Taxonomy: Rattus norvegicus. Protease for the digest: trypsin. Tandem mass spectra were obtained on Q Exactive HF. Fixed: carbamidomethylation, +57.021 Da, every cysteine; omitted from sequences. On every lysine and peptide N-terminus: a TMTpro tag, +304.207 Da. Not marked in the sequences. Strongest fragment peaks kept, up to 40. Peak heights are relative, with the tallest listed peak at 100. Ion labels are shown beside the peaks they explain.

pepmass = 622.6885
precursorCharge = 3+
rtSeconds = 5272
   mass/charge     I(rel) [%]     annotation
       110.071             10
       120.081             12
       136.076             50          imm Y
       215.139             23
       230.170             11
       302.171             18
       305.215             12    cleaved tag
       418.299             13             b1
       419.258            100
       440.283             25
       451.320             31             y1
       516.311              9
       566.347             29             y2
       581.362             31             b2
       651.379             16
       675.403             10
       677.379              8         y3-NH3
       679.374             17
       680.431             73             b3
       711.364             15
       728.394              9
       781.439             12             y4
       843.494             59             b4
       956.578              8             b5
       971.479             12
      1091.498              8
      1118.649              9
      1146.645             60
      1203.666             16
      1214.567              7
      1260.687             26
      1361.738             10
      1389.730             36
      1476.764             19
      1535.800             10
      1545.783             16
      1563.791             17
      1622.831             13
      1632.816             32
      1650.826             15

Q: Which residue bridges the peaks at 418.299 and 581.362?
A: A residue mass of 163.063, that of tyrosine (Y), matches the observed gap of 163.063.

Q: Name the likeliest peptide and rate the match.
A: LYVYIESQDK
Confidence: firm, 99%

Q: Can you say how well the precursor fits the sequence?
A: The m/z should be 622.6883 in theory, so the error is +0.3 ppm.